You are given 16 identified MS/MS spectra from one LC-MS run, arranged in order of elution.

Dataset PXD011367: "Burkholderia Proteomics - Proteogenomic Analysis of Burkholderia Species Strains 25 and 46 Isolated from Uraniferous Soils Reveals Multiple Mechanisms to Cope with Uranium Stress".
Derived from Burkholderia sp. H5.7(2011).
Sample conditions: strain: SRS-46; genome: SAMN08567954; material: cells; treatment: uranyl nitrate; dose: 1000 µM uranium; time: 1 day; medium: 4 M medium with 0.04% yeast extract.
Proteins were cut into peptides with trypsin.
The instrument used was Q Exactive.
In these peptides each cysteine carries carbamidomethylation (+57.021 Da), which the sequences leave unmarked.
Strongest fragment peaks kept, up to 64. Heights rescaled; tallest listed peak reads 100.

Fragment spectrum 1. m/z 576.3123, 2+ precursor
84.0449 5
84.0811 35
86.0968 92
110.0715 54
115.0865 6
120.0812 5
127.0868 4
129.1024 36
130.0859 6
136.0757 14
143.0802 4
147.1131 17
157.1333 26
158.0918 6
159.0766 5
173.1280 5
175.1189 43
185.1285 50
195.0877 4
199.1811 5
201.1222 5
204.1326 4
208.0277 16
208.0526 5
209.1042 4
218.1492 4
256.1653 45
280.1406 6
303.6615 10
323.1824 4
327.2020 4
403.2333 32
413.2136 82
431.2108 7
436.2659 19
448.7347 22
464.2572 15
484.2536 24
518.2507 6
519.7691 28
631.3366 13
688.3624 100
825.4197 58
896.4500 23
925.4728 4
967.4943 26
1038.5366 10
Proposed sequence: IAAAHGLDVER - 99%
PTMs: none
Matched intensity: 81%
Residues the ladder does not order: V9-E10
What each peak is:
ion	m/z
y6	688.3624
Imm-L/I	86.0968
y7²⁺	413.2136
y7	825.4197
Imm-H	110.0715
b2	185.1285
b3	256.1653
y1	175.1189
y3	403.2333
y10²⁺	519.7691
a2	157.1333
y9	967.4943
y9²⁺	484.2536
y8	896.4500
y8²⁺	448.7347
a5	436.2659
b5	464.2572
y5	631.3366
y10	1038.5366
int. AAH	280.1406
y4	518.2507
y1-NH3	158.0918
int. AA-CO	115.0865
Imm-E-H2O	84.0449
int. AA	143.0802
b4	327.2020
int. AH	209.1042
int. HG	195.0877

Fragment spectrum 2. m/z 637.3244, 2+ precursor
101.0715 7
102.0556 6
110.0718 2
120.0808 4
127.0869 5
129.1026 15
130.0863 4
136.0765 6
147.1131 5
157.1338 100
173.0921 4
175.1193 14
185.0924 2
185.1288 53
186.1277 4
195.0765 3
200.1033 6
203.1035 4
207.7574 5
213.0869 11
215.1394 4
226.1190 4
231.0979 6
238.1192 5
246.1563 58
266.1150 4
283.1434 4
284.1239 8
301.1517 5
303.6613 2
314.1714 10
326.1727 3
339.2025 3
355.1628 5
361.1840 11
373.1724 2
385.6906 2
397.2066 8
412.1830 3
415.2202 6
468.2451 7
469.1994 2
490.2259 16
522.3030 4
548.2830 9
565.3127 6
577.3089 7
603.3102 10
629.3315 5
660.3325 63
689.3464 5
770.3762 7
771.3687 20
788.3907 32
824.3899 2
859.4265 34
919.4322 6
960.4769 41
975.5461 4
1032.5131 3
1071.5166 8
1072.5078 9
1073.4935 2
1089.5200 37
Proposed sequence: AIETAQGIEDAR - 99%
PTMs: none
Matched intensity: 78%
Residues the ladder does not order: A1-I2
What each peak is:
ion	m/z
a2	157.1338
y6	660.3325
y2	246.1563
b2	185.1288
y9	960.4769
y10	1089.5200
y8	859.4265
y7	788.3907
y7-NH3	771.3687
y4	490.2259
y1	175.1193
int. ET-H2O	213.0869
y3	361.1840
b3	314.1714
y5	603.3102
y10-H2O	1071.5166
b4-H2O	397.2066
y7-H2O	770.3762
Imm-Q	101.0715
b5-H2O	468.2451
Imm-E	102.0556
int. AQ	200.1033
int. ET	231.0979
b4	415.2202
int. TAQ	301.1517
int. TA	173.0921
int. ET-CO	203.1035
y7-H2O²⁺	385.6906

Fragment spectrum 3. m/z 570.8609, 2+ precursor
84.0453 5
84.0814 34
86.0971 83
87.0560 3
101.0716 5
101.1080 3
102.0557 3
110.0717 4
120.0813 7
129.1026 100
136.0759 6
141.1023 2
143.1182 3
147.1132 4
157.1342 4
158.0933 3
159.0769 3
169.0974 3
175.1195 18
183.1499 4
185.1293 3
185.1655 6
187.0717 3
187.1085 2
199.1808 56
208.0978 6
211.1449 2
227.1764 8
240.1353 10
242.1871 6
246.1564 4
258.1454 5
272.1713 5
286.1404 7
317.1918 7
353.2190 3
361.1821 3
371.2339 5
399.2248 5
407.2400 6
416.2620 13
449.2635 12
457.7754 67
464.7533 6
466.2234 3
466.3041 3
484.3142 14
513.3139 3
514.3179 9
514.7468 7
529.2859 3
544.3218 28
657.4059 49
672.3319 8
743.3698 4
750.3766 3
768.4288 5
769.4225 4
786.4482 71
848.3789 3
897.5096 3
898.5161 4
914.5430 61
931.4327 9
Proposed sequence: LIKEIQVAAR - 99%
PTMs: none
Matched intensity: 70%
Residues the ladder does not order: none
What each peak is:
ion	m/z
Imm-L/I	86.0971
y7	786.4482
y8²⁺	457.7754
y8	914.5430
a2	199.1808
y6	657.4059
Imm-K-NH3	84.0814
y5	544.3218
y1	175.1195
b4	484.3142
y4	416.2620
y8-NH3²⁺	449.2635
int. KE-H2O	240.1353
y9²⁺	514.3179
b2	227.1764
y3	317.1918
int. IK	242.1871
int. KE	258.1454
Imm-E-H2O	84.0453
Imm-Q	101.0716
y2	246.1564
y7-NH3	769.4225
y8-NH3+i	898.5161
b4-H2O	466.3041
Imm-K	101.1080
y8-NH3	897.5096
Imm-E	102.0557
y1-NH3	158.0933

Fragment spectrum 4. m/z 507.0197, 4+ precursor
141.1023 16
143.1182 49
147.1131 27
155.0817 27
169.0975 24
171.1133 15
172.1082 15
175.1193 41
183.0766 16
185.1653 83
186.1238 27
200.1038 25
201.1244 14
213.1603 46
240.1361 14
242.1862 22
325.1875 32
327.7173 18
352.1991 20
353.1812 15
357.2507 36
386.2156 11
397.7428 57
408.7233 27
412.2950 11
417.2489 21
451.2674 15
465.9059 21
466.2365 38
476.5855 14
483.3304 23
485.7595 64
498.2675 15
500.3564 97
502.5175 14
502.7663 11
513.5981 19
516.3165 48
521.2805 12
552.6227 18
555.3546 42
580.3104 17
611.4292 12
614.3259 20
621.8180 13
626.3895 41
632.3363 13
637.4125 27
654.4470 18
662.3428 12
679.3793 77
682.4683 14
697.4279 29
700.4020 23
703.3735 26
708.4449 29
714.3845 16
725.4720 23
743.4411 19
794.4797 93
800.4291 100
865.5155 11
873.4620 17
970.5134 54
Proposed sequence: QAGLVEGKNSAPGHYVIER - 99%
PTMs: none
Matched intensity: 30%
Residues the ladder does not order: Q1-A2, G3-L4, V5-E6, G7-K8, N9-S10, I17-E18
What each peak is:
ion	m/z
y5	679.3793
y8²⁺	485.7595
y8	970.5134
y4	516.3165
y1	175.1193
y6²⁺	408.7233
b2	200.1038
y3	417.2489
b4-H2O	352.1991
y15³⁺	552.6227
b6-H2O	580.3104
y7	873.4620
b2-NH3	183.0766
b5-H2O	451.2674
a2	172.1082
b4-NH3	353.1812
precursor-H2O⁴⁺	502.5175
y13³⁺	476.5855
y11²⁺	621.8180
y9²⁺	521.2805
precursor-NH3⁴⁺	502.7663

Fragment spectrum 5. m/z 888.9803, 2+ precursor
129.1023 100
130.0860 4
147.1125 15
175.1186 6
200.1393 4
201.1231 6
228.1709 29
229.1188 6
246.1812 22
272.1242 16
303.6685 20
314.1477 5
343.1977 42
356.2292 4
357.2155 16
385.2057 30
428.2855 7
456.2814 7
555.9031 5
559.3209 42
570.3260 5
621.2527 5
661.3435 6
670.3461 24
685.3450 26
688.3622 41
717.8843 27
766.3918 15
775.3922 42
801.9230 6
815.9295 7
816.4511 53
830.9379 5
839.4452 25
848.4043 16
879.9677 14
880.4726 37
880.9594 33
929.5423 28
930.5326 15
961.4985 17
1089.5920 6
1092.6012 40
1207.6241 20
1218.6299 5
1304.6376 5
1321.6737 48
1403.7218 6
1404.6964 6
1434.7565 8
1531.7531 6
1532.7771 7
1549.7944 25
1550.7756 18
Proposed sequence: VKDINDYLKEGQQVK - 99%
PTMs: none
Matched intensity: 84%
Residues the ladder does not order: G11-Q12
What each peak is:
ion	m/z
y1-H2O	129.1023
y7	816.4511
y11	1321.6737
y13²⁺	775.3922
b3	343.1977
y5	559.3209
y6	688.3622
y9	1092.6012
precursor-NH3²⁺	880.4726
b2	228.1709
y8	929.5423
y12²⁺	717.8843
b6	685.3450
y13	1549.7944
y14²⁺	839.4452
y6-H2O	670.3461
y2	246.1812
y10	1207.6241
b8	961.4985
b7	848.4043
y3-NH3	357.2155
b13²⁺	766.3918
y1	147.1125
precursor-H2O²⁺	879.9677
y12	1434.7565
a4	428.2855
y13-NH3	1532.7771
b14²⁺	815.9295
b4	456.2814
b12	1403.7218
b9	1089.5920
int. DI	229.1188
y11²⁺	661.3435
int. DI-CO	201.1231
b5	570.3260
y11-NH3	1304.6376
b10	1218.6299
y14-NH3²⁺	830.9379
int. GQQ	314.1477
y3-H2O	356.2292
y1-NH3	130.0860

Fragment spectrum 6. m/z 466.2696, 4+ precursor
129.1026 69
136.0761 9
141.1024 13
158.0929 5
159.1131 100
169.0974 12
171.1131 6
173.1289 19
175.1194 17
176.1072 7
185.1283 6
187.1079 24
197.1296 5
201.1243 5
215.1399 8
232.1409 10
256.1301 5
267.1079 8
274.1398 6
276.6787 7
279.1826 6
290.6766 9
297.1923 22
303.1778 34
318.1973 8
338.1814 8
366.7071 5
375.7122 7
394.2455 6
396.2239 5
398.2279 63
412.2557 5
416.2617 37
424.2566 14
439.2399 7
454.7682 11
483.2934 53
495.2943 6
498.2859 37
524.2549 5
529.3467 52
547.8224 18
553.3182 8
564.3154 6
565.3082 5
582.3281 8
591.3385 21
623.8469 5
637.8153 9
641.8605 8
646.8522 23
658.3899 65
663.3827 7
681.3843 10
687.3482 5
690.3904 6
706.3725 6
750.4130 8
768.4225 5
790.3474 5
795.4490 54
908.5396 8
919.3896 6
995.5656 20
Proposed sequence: SVKPAPTTVSIHDLIAGR - 99%
PTMs: none
Matched intensity: 45%
Residues the ladder does not order: S1-V2, K3-P4, T8-D13
What each peak is:
ion	m/z
a2	159.1131
b5	483.2934
y5	529.3467
y4	416.2617
y3	303.1778
b2	187.1079
b3-H2O	297.1923
y11²⁺	591.3385
int. TV-CO	173.1289
y1	175.1194
b2-H2O	169.0974
y2	232.1409
b6²⁺	290.6766
y12²⁺	641.8605
int. SIH	338.1814
y11-H2O²⁺	582.3281
b7-H2O	663.3827
y13²⁺	690.3904
int. IA	185.1283
b4-H2O	394.2455
b4	412.2557
y1-NH3	158.0929
int. TV	201.1243

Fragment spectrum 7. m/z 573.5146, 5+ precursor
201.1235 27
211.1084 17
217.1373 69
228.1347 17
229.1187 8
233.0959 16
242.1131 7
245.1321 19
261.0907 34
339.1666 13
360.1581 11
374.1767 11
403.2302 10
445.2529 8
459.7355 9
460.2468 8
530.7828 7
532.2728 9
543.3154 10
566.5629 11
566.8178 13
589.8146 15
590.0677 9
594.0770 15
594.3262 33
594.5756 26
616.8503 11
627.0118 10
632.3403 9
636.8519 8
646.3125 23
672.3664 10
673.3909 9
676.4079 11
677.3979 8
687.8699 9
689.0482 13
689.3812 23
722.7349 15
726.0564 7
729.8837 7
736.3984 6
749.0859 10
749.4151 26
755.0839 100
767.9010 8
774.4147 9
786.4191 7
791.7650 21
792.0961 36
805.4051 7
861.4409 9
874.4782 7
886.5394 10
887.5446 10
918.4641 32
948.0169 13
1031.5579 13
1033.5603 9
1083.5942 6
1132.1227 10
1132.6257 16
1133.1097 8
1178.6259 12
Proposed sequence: IMEVQPTGLHQRVPVFLGSKNEVER - 99%
PTMs: none
Matched intensity: 59%
Residues the ladder does not order: I1-M2, V4-Q5, G8-L9, H10-V13, P14-V15, V23-R25
What each peak is:
ion	m/z
y20³⁺	755.0839
a2	217.1373
int. ME	261.0907
y8	918.4641
int. EV-CO	201.1235
y18³⁺+i	689.3812
y5	646.3125
b2	245.1321
int. VQ	228.1347
int. EV-H2O	211.1084
int. ME-CO	233.0959
y20²⁺+i	1132.6257
y10²⁺	589.8146
y19³⁺	722.7349
y9	1031.5579
y16²⁺	948.0169
y18³⁺	689.0482
y10	1178.6259
b3	374.1767
int. MEV	360.1581
y3	403.2302
y20²⁺	1132.1227
y16³⁺	632.3403
y8²⁺	459.7355
y7	861.4409
y12²⁺	687.8699
y6	774.4147
y4	532.2728
int. EV	229.1187
y19²⁺	1083.5942
b13-H2O²⁺	736.3984

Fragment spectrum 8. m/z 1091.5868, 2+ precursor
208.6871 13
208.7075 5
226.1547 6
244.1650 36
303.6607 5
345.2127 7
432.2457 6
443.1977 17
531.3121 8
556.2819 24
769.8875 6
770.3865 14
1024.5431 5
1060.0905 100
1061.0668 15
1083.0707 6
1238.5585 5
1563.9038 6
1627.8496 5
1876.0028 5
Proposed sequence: GRNDIPQVM[Oxidation]NGLGVAIVSTPK - 90%
PTMs: oxidation on M9
Matched intensity: 39%
Residues the ladder does not order: G1-D4, P6-A15, P20-K21
What each peak is:
ion	m/z
y2	244.1650
b5	556.2819
b4	443.1977
y5	531.3121
y3	345.2127
y4	432.2457
y2-H2O	226.1547
b15²⁺	769.8875
precursor-NH3²⁺	1083.0707

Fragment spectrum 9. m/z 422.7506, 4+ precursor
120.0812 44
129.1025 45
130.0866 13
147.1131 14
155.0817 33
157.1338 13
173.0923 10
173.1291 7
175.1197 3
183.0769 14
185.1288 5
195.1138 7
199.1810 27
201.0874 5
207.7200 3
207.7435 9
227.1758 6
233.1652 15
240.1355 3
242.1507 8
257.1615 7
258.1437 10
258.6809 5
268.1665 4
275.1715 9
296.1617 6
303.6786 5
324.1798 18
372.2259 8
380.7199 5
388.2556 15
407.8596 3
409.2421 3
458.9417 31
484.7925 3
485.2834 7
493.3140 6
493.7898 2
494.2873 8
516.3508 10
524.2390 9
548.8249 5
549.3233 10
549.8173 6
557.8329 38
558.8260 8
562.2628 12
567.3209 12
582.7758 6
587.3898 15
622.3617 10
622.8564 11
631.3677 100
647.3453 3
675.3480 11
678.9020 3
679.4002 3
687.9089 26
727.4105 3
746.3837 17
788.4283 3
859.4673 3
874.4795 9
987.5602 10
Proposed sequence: EALLFEREIAKLQK - 99%
PTMs: none
Matched intensity: 70%
Residues the ladder does not order: E1-A2, E8-I9
What each peak is:
ion	m/z
y10²⁺	631.3677
y1-H2O	129.1025
Imm-F	120.0812
y9²⁺	557.8329
y11³⁺	458.9417
int. LL-CO	199.1810
y11²⁺	687.9089
y5	587.3898
y3	388.2556
b2-H2O	183.0769
y1	147.1131
y1-NH3	130.0866
int. AL-CO	157.1338
int. FERE	562.2628
y10-NH3²⁺	622.8564
y2-NH3	258.1437
y9-NH3²⁺	549.3233
a2	173.0923
y4	516.3508
y10-H2O²⁺	622.3617
y2	275.1715
y9³⁺	372.2259
int. LQ	242.1507
y2-H2O	257.1615
y8²⁺	493.3140
b3-H2O	296.1617
int. LL	227.1758
int. AL	185.1288
y4²⁺	258.6809
b2	201.0874
y9-H2O²⁺	548.8249
b4-H2O	409.2421
y11-H2O²⁺	678.9020
y11-NH3²⁺	679.4002
b7	859.4673

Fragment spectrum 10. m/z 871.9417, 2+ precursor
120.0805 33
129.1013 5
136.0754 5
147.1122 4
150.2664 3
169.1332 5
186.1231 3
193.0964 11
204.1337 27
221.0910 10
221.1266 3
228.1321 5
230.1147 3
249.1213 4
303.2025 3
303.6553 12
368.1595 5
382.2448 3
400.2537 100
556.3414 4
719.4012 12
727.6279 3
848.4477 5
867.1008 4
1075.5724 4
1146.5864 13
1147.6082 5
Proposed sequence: GYFTQANLEYGVPVGK - 99%
PTMs: none
Matched intensity: 85%
Residues the ladder does not order: G1-Y2, T4-A6, N7-L8, G11-V12
What each peak is:
ion	m/z
y4	400.2537
Imm-F	120.0805
y2	204.1337
y7	719.4012
a2	193.0964
b2	221.0910
b3	368.1595
y1-H2O	129.1013
y8	848.4477
Imm-Y	136.0754
int. NL	228.1321
int. FT	249.1213
y1	147.1122
y10	1075.5724
y6	556.3414
y4-H2O	382.2448
int. TQ	230.1147
y2-H2O	186.1231
y3	303.2025
int. FT-CO	221.1266

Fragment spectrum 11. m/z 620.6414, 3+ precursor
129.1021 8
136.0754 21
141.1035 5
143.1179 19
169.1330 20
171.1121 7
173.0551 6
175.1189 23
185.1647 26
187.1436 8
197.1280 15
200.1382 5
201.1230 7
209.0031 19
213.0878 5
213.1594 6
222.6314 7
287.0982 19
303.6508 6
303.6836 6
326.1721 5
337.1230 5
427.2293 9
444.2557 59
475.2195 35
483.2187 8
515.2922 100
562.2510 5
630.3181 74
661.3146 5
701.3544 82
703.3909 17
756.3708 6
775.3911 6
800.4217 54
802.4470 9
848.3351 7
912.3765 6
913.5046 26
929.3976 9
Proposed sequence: DGNPVYDSVLVADAPTAR - 99%
PTMs: none
Matched intensity: 84%
Residues the ladder does not order: D1-G2, P4-V5, Y6-S8, P15-A17
What each peak is:
ion	m/z
y5	515.2922
y7	701.3544
y6	630.3181
y4	444.2557
y8	800.4217
int. PVYD	475.2195
int. VL-CO	185.1647
y9	913.5046
y1	175.1189
Imm-Y	136.0754
int. PV-CO	169.1330
b3	287.0982
int. VA-CO	143.1179
int. PV	197.1280
y4-NH3	427.2293
b9-H2O	929.3976
b5	483.2187
int. VA	171.1121
b8	848.3351
y4²⁺	222.6314
int. VL	213.1594
b2	173.0551
int. PVYDS	562.2510
int. PVYDSV	661.3146

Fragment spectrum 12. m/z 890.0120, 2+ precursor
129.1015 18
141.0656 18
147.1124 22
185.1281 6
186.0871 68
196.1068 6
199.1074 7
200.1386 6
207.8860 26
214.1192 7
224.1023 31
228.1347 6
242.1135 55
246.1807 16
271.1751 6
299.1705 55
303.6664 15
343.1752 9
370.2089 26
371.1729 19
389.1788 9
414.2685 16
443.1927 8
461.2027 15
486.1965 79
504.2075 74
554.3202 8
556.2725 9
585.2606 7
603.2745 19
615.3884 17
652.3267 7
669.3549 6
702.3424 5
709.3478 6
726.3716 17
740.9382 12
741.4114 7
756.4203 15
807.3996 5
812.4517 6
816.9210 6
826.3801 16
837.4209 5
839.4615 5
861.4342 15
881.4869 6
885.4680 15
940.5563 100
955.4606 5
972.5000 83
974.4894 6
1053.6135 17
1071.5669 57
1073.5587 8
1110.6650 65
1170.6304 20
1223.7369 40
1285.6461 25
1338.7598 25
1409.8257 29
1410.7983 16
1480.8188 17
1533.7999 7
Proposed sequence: ANIAADLGLPLDRVNVK - 99%
PTMs: none
Matched intensity: 44%
Residues the ladder does not order: A1-N2, P10-D12, R13-N15
What each peak is:
ion	m/z
y8	940.5563
b2	186.0871
y10	1110.6650
b3	299.1705
y11	1223.7369
y13	1409.8257
b4	370.2089
y12	1338.7598
y1	147.1124
y1-H2O	129.1015
b8	726.3716
y5	615.3884
y14	1480.8188
y2	246.1807
y14²⁺	740.9382
b6	556.2725
int. VN	214.1192
b7-NH3	652.3267
int. IA	185.1281
b8-NH3	709.3478
int. NI-CO	200.1386
b7	669.3549
int. NI	228.1347
a3	271.1751
precursor-NH3²⁺	881.4869
b9	839.4615

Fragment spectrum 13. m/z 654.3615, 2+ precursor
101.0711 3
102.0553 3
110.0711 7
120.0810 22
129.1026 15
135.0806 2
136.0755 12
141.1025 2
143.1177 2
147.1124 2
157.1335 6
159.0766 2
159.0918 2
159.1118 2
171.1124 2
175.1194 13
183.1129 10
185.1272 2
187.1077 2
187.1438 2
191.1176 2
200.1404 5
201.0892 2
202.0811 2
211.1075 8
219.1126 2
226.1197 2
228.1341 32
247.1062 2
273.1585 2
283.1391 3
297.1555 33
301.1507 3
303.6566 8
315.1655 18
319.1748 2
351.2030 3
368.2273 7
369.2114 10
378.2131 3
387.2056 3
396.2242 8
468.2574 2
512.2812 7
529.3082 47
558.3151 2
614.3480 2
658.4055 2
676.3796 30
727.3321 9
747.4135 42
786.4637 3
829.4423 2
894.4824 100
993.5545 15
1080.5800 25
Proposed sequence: LNSVFAFPLSGR - 99%
PTMs: none
Matched intensity: 76%
Residues the ladder does not order: L1-N2, P8-L9, S10-G11
What each peak is:
ion	m/z
y8	894.4824
y5	529.3082
y7	747.4135
b3-H2O	297.1555
b2	228.1341
y6	676.3796
y10	1080.5800
Imm-F	120.0810
b3	315.1655
y9	993.5545
y1	175.1194
b2-NH3	211.1075
b4-H2O	396.2242
y5-NH3	512.2812
a2	200.1404
int. NSV-H2O	283.1391
int. NSV	301.1507
int. FA-CO	191.1176
int. SV	187.1077
int. FA	219.1126
int. NS	202.0811
y3	319.1748
int. SV-CO	159.1118

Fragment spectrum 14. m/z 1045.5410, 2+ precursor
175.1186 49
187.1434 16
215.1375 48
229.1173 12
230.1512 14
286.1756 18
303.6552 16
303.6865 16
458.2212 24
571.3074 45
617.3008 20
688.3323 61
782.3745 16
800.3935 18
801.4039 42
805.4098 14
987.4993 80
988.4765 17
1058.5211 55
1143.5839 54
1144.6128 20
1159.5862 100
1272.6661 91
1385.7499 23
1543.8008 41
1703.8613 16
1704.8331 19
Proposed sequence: TLATCGTIITAWLANNVDR - 99%
PTMs: only the fixed ones
Matched intensity: 67%
Residues the ladder does not order: T1-L2, G6-T7, W12-L13, N15-D18
What each peak is:
ion	m/z
y10	1159.5862
y11	1272.6661
y8	987.4993
y6	688.3323
y9	1058.5211
y1	175.1186
b2	215.1375
y14	1543.8008
y12	1385.7499
y5	617.3008
b8-H2O	800.3935
b3	286.1756
y15	1703.8613
a2	187.1434

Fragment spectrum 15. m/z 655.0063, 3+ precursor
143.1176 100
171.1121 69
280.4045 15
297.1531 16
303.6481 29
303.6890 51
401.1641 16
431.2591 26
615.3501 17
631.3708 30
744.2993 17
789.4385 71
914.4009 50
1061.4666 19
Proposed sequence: AVLDGDLDDFISASLKQGV - 90%
PTMs: none
Matched intensity: 72%
Residues the ladder does not order: A1-V2, L3-D9, S12-A13, S14-L15, K16-V19
What each peak is:
ion	m/z
a2	143.1176
y8	789.4385
b2	171.1121
b9	914.4009
y6	631.3708
y4	431.2591
b10	1061.4666
int. LDGD	401.1641

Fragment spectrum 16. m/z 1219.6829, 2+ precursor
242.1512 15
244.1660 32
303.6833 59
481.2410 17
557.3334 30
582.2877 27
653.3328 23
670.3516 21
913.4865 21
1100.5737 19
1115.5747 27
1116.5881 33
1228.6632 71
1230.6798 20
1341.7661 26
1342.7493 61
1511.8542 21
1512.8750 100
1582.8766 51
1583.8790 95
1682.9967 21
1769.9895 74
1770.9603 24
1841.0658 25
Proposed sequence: TALQNAASVAGLLLTTDAAVAELPK - 90%
PTMs: none
Matched intensity: 49%
Residues the ladder does not order: T1-A7, S8-V9, G11-L12, D17-V20, A21-L23, P24-K25
What each peak is:
ion	m/z
y16+i	1583.8790
y12	1228.6632
y16	1582.8766
y2	244.1660
y5	557.3334
b6-NH3	582.2877
y11	1115.5747
y13	1341.7661
b7-NH3	653.3328
y15	1511.8542
b7	670.3516
y9	913.4865